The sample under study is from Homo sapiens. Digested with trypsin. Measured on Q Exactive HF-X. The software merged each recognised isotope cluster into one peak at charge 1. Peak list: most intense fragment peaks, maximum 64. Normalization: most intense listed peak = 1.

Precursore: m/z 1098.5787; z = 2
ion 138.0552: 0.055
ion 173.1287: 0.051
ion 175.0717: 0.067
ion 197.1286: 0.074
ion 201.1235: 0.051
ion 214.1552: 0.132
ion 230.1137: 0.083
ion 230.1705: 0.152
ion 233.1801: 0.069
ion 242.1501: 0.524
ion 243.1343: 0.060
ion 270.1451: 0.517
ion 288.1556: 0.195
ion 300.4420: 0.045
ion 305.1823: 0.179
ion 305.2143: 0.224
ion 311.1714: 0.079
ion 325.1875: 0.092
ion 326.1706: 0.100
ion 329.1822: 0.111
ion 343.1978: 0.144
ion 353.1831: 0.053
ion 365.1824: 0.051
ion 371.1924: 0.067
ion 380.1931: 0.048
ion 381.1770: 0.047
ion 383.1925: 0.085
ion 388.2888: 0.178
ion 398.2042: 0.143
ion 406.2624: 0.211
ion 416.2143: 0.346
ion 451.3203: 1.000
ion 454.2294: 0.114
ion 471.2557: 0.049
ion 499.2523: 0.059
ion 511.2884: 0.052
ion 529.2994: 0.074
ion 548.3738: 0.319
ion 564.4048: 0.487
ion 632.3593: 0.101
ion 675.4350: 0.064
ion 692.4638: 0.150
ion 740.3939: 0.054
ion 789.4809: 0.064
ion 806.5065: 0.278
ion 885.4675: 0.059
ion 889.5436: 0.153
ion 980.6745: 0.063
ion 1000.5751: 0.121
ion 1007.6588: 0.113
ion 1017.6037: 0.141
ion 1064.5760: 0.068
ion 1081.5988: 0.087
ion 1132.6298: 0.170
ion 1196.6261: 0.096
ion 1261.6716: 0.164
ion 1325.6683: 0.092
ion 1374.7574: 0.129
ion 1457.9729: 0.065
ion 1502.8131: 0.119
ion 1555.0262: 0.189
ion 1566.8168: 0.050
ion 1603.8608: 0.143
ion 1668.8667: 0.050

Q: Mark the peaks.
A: 451.3203 [y1+ +K(tmtpro)], 564.4048 [y2+ +L], 692.4638 [y3+ +Q], 806.5065 [y4+ +N], 1081.5988 [y6+ +QM(ox)], 1196.6261 [y7+ +D], 1325.6683 [y8+ +E], 1566.8168 [y11+ +GAL], 175.0717 [b2+ +SS], 288.1556 [b3+ +I], 416.2143 [b4+ +Q], 529.2994 [b5+ +I], 675.4350 [y3-NH3+], 789.4809 [y4-NH3+], 889.5436 [y5-CH4SO+], 1017.6037 [y6-CH4SO+], 1064.5760 [y6-NH3+], 1132.6298 [y7-CH4SO+], 1261.6716 [y8-CH4SO+], 1374.7574 [y9-CH4SO+], 1502.8131 [y11-CH4SO+], 1603.8608 [y12-CH4SO+], 270.1451 [b3-H2O+], 398.2042 [b4-H2O+], 511.2884 [b5-H2O+], 740.3939 [b8-H2O+], 173.1287 [internal SI-CO], 201.1235 [internal SI], 214.1552 [internal IQ-CO], 230.1137 [internal TGA], 242.1501 [internal IQ], 243.1343 [internal LE], 311.1714 [internal SIQ-H2O], 325.1875 [internal QIT-H2O], 329.1822 [internal SIQ], 343.1978 [internal QIT], 371.1924 [internal GALE], 305.2143 [whole tag]

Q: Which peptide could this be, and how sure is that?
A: SSIQITGALEDQM(ox)NQLK(tmtpro) [99%]

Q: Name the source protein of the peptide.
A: Alpha-actinin-2 (ACTN2, P35609), residues 663 to 679.